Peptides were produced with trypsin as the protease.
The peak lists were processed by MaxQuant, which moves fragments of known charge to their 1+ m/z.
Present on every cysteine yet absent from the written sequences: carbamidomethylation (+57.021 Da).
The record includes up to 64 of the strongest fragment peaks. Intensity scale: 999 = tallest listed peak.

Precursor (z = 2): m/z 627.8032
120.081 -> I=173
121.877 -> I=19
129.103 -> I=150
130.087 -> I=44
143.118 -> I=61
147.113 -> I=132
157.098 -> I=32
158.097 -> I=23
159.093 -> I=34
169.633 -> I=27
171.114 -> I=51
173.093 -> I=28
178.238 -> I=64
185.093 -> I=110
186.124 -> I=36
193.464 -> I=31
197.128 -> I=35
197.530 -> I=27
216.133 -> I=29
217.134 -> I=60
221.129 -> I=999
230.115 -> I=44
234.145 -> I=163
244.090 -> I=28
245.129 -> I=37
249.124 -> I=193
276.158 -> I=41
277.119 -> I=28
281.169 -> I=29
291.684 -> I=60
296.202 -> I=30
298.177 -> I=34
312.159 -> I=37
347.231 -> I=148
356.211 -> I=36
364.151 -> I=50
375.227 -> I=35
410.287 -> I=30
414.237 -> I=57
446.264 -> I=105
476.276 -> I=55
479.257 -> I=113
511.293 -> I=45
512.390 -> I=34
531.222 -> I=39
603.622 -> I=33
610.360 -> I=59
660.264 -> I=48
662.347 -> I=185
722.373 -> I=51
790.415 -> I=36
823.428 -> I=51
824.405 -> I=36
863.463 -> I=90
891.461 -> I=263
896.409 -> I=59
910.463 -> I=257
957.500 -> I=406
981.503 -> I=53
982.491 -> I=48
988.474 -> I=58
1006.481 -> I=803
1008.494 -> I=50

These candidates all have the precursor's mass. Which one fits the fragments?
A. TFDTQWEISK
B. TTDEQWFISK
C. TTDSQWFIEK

Option A, TFDTQWEISK. The matched b and y ions number 10 for A, 3 for B and 3 for C.

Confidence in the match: secure
Peak labels: [(221.129, "a2"), (1006.481, "y8"), (891.461, "y7"), (249.124, "b2"), (662.347, "y5"), (120.081, "Imm-F"), (234.145, "y2"), (129.103, "y1-18"), (347.231, "y3"), (147.113, "y1"), (988.474, "y8-18"), (476.276, "y4"), (364.151, "b3"), (130.087, "y1-17"), (230.115, "int. TQ"), (531.222, "int. DTQW"), (790.415, "y6"), (159.093, "Imm-W"), (216.133, "y2-18")]